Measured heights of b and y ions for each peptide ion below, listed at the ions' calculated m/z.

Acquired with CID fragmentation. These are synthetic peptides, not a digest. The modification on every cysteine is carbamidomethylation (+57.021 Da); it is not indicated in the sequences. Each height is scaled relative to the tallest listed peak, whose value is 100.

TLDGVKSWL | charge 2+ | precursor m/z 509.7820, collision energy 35
804.425/100.00 <y7>
215.139/26.81 <b2>
887.462/19.47 <b8>
533.308/18.81 <y4>
689.398/15.15 <y6>
444.235/14.64 <b8²⁺>
486.256/12.39 <b5>
330.166/10.40 <b3>
387.187/3.27 <b4>
632.377/2.99 <y5>
459.258/2.88 <y8²⁺>
701.383/2.59 <b7>
614.351/2.44 <b6>
402.716/2.04 <y7²⁺>
318.181/1.89 <y2>
405.213/1.65 <y3>
351.195/0.91 <b7²⁺>
917.509/0.80 <y8>
345.203/0.40 <y6²⁺>
267.158/0.19 <y4²⁺>

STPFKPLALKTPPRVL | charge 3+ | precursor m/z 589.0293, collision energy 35
789.000/100.00 <y14²⁺>
682.425/33.05 <y6>
581.377/29.06 <y5>
602.892/9.50 <y11²⁺>
740.474/8.54 <y13²⁺>
955.561/5.81 <b9>
484.324/5.44 <y4>
666.940/5.03 <y12²⁺>
405.763/4.67 <y7²⁺>
341.716/4.50 <y6²⁺>
1083.656/3.87 <b10>
291.192/3.73 <y5²⁺>
810.520/3.49 <y7>
817.493/2.98 <b15²⁺>
189.087/2.93 <b2>
842.477/1.71 <b8>
542.332/1.46 <b10²⁺>
1204.778/1.45 <y11>
554.366/1.37 <y10²⁺>
462.305/1.16 <y8²⁺>
497.824/0.82 <y9²⁺>
561.303/0.80 <b5>
387.271/0.55 <y3>
641.382/0.52 <b12²⁺>
658.356/0.45 <b6>
1184.704/0.45 <b11>
433.208/0.35 <b4>
923.604/0.34 <y8>
771.440/0.32 <b7>
286.140/0.23 <b3>
478.284/0.23 <b9²⁺>
194.139/0.14 <y3²⁺>
994.641/0.13 <y9>
839.524/0.13 <y15²⁺>
1107.725/0.07 <y10>
281.155/0.03 <b5²⁺>

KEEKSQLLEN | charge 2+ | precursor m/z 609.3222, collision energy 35
956.541/100.00 <b8>
543.295/77.44 <b9²⁺>
843.457/49.19 <b7>
1089.542/41.31 <y9>
478.774/33.86 <b8²⁺>
730.373/28.56 <b6>
960.500/27.17 <y8>
515.282/25.76 <b4>
831.457/20.30 <y7>
262.103/19.07 <y2>
545.275/18.77 <y9²⁺>
1085.584/17.81 <b9>
488.271/12.25 <y4>
375.187/12.01 <y3>
602.314/11.09 <b5>
387.187/10.78 <b3>
480.753/10.10 <y8²⁺>
703.362/8.37 <y6>
258.145/8.12 <b2>
422.232/8.12 <b7²⁺>
416.232/3.29 <y7²⁺>
616.330/3.15 <y5>

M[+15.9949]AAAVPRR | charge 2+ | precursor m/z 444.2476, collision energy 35
428.273/100.00 <y3>
175.119/35.42 <y1>
219.080/30.35 <b2>
713.376/29.54 <b7>
335.211/26.76 <y6²⁺>
361.154/26.15 <b4>
290.117/25.02 <b3>
598.378/24.13 <y5>
527.341/20.06 <y4>
370.730/12.37 <y7²⁺>
460.222/12.27 <b5>
669.415/11.92 <y6>
299.693/7.97 <y5²⁺>
557.275/5.85 <b6>
331.220/5.75 <y2>
357.192/4.27 <b7²⁺>
264.174/3.64 <y4²⁺>
740.453/2.35 <y7>

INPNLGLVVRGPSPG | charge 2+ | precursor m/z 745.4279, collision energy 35
631.864/100.00 <y13²⁺>
707.912/50.68 <b14²⁺>
938.542/17.13 <y10>
570.299/15.32 <y6>
669.368/13.85 <y7>
1076.657/13.06 <b10>
768.436/12.32 <y8>
920.556/6.29 <b9>
821.488/5.83 <b8>
414.198/5.61 <y5>
659.385/5.21 <b13²⁺>
1262.722/5.17 <y13>
552.314/5.12 <b5>
722.420/4.67 <b7>
1317.764/4.40 <b13>
881.520/3.21 <y9>
1051.626/3.01 <y11>
688.886/2.48 <y14²⁺>
357.177/2.11 <y4>
609.336/2.09 <b6>
1133.679/1.55 <b11>
439.230/1.23 <b4>
325.187/1.21 <b3>
526.317/0.80 <y11²⁺>
583.338/0.76 <y12²⁺>
228.134/0.57 <b2>
1165.669/0.56 <y12>
260.124/0.43 <y3>
441.264/0.37 <y9²⁺>
567.343/0.35 <b11²⁺>
1230.732/0.24 <b12>
335.188/0.04 <y7²⁺>
1376.765/0.02 <y14>

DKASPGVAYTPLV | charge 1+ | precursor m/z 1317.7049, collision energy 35
990.489/100.00 <b10>
916.514/51.95 <y9>
1202.678/32.81 <y12>
1200.626/30.81 <b12>
889.441/29.71 <b9>
726.378/13.70 <b8>
655.341/13.45 <b7>
1003.546/9.58 <y10>
1087.542/3.48 <b11>
1074.583/2.11 <y11>
429.271/1.69 <y4>
592.334/1.05 <y5>
556.273/0.98 <b6>
663.371/0.79 <y6>
819.461/0.79 <y8>
499.251/0.70 <b5>
762.440/0.68 <y7>
402.198/0.23 <b4>

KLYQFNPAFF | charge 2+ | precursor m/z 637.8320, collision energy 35
555.293/100.00 <b9²⁺>
962.509/81.05 <b8>
313.155/52.20 <y2>
481.245/51.07 <y4>
1109.578/43.73 <b9>
794.420/40.19 <b6>
595.287/16.48 <y5>
680.377/15.16 <b5>
533.308/7.89 <b4>
742.356/5.47 <y6>
446.240/4.28 <b7²⁺>
405.250/3.91 <b3>
870.414/3.22 <y7>
1033.478/2.85 <y8>
384.192/1.22 <y3>
242.186/0.60 <b2>
891.472/0.57 <b7>
397.713/0.55 <b6²⁺>

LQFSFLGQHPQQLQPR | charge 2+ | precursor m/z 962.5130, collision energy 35
866.484/100.00 <y7>
1003.543/39.04 <y8>
1058.542/38.31 <b9>
1188.623/33.03 <y10>
841.942/21.89 <y14²⁺>
1652.854/11.12 <b14>
1301.707/10.22 <y11>
768.408/9.20 <y13²⁺>
1131.602/7.75 <y9>
1524.796/7.17 <b13>
641.373/5.89 <y5>
921.483/5.83 <b8>
724.891/5.73 <y12²⁺>
400.230/4.91 <y3>
1283.653/4.40 <b11>
513.314/4.32 <y4>
1411.712/4.08 <b12>
769.432/3.85 <y6>
651.357/3.55 <y11²⁺>
594.815/3.48 <y10²⁺>
623.319/3.25 <b5>
1448.776/3.19 <y12>
736.403/2.77 <b6>
1535.808/2.37 <y13>
1682.876/2.29 <y14>
1155.595/2.04 <b10>
905.971/1.96 <y15²⁺>
793.424/1.73 <b7>
642.330/1.72 <b11²⁺>
272.172/1.14 <y2>
389.218/1.09 <b3>
578.301/1.08 <b10²⁺>
476.250/0.86 <b4>
875.457/0.67 <b15²⁺>
1749.907/0.63 <b15>
706.359/0.55 <b12²⁺>
502.275/0.49 <y8²⁺>
566.305/0.40 <y9²⁺>
762.902/0.37 <b13²⁺>